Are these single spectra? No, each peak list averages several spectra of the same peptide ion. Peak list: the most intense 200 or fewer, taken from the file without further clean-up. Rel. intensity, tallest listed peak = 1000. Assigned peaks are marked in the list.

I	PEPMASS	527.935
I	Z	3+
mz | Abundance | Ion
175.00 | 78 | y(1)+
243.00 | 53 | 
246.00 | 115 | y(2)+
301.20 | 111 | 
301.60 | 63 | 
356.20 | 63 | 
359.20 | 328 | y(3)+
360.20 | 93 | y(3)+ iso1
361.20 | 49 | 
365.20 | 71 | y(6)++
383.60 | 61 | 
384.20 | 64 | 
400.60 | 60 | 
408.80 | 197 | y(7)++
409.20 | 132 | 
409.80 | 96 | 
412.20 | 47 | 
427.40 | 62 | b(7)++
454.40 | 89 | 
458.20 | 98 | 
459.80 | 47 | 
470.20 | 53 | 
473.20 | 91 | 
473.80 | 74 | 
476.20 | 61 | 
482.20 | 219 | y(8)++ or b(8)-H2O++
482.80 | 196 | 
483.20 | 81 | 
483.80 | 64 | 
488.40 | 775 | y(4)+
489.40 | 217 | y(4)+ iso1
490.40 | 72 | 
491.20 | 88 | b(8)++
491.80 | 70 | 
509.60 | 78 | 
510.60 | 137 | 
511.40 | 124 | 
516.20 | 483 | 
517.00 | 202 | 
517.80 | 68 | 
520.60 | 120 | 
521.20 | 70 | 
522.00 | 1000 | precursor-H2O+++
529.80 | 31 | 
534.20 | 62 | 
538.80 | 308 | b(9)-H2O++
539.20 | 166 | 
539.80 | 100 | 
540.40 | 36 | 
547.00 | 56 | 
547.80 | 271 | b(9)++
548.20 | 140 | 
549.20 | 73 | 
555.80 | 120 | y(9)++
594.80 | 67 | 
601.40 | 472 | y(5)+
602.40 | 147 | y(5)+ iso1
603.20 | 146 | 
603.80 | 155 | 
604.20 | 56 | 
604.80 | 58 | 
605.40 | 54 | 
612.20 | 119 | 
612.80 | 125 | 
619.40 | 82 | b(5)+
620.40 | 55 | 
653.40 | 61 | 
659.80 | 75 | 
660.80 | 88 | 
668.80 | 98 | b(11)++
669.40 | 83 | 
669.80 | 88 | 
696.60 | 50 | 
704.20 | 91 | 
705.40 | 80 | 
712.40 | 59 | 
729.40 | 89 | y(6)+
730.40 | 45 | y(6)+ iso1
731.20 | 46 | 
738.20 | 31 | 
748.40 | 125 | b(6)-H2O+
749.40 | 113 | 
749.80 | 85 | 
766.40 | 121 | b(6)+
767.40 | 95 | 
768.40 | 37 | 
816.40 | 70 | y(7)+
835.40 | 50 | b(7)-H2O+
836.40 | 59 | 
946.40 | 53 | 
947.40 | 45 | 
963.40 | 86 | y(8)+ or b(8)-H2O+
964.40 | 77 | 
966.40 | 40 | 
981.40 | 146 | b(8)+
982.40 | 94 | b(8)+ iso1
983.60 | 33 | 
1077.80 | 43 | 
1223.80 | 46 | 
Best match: ELDNFFSQLEIAR, very strong, 99%
Modifications: none
Monoisotopic mass: 1580.7835 Da
Explained intensity: 48%
Order not shown by the fragments: E1-N4

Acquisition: The biological material was derived from Danio rerio. The technique used to fragment the peptides was CID. Fragment tolerance: 0.5 m/z.